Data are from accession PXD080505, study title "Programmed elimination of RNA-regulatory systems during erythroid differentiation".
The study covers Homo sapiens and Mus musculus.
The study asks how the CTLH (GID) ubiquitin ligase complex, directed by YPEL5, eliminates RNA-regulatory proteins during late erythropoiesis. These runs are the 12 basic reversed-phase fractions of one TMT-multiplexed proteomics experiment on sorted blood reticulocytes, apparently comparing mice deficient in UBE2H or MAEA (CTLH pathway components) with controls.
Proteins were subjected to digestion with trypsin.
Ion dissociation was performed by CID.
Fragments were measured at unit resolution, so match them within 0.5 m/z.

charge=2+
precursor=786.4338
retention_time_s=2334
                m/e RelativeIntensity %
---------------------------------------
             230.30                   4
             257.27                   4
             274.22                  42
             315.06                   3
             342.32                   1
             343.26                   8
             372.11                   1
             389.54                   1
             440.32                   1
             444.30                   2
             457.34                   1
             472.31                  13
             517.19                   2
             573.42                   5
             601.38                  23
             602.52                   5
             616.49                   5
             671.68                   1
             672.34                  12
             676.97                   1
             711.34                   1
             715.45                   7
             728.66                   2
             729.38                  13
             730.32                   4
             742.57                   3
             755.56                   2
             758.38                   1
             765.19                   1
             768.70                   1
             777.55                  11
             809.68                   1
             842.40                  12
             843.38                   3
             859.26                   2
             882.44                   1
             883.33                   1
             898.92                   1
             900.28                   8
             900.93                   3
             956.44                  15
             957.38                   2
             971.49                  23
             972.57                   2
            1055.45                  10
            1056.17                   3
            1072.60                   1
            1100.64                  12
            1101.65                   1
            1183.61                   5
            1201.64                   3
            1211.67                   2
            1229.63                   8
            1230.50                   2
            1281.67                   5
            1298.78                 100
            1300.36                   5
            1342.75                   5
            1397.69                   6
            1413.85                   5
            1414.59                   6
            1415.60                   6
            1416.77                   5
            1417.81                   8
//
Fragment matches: 1298.78 = b10, 274.22 = y2, 601.38 = b3, 971.49 = y9, 956.44 = b7, 472.31 = b2, 729.38 = b5, 672.34 = b4, 1100.64 = y10, 842.40 = b6, 777.55 = precursor-H2O++, 1055.45 = b8, 1229.63 = y11, 900.28 = y8, 343.26 = b1, 1397.69 = b11, 1183.61 = b9, 573.42 = a3, 1281.67 = b10-NH3, 602.52 = b3 isotope, 616.49 = y5, 257.27 = y2-NH3, 315.06 = a1, 972.57 = y9 isotope, 957.38 = b7 isotope, 1211.67 = y11-H2O, 517.19 = y4, 1230.50 = y11 isotope, 1101.65 = y10 isotope
Rank 1: [TMT6plex]-LEEAGINVQDVR [0.99]
Molecular formula: C64[13C]4H115N18[15N]O23
Theoretical neutral mass: 1570.8518 Da
Intensity explained: 79%
Backbone bonds with an ion: 11 of 11
Taxon: Mus musculus